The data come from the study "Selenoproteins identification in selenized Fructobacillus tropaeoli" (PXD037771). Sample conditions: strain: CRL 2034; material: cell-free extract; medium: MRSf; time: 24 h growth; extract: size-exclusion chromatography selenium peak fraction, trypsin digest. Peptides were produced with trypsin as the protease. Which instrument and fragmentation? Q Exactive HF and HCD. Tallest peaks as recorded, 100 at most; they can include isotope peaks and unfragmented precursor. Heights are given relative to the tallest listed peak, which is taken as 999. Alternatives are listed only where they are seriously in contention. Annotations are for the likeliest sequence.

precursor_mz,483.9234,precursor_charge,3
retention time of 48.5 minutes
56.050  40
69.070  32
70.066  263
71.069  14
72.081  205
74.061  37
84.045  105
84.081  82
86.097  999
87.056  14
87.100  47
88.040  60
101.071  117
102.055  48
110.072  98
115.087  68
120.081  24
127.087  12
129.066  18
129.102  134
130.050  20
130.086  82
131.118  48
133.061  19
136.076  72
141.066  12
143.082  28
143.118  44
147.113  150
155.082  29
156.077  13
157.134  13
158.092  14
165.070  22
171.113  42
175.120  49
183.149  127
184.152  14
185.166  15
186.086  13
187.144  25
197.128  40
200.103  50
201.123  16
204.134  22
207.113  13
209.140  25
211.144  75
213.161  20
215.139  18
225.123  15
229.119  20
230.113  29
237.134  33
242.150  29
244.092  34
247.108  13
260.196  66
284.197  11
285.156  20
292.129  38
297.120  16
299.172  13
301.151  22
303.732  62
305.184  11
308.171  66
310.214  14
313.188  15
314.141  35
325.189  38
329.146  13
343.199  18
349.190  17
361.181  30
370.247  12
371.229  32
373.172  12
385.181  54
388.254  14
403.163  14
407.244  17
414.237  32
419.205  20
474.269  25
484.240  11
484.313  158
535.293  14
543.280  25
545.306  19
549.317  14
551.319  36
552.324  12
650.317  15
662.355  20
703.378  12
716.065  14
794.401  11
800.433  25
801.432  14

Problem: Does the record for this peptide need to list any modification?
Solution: No modifications to list.

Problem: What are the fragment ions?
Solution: 74.061 (y_1++); 84.045 (immonium E-H2O); 84.081 (immonium K-NH3); 86.097 (immonium L/I); 87.100 (immonium L/I M+1); 88.040 (immonium D); 101.071 (immonium Q); 102.055 (immonium E); 129.102 (y_1-H2O); 130.086 (y_1-NH3); 136.076 (immonium Y); 147.113 (y_1); 187.144 (a_2); 197.128 (b_2-H2O); 215.139 (b_2); 260.196 (y_2); 301.151 (TQA internal); 325.189 (b_3-H2O); 329.146 (QAE internal); 343.199 (b_3); 370.247 (y_3-H2O); 371.229 (y_3-NH3); 388.254 (y_3); 414.237 (b_4); 543.280 (b_5); 551.319 (y_4); 552.324 (y_4 M+1); 662.355 (y_5-NH3); 794.401 (y_6)

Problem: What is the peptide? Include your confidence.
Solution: LTQAEIDQYQIK
Confidence: 99%

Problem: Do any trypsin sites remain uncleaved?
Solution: The peptide contains none.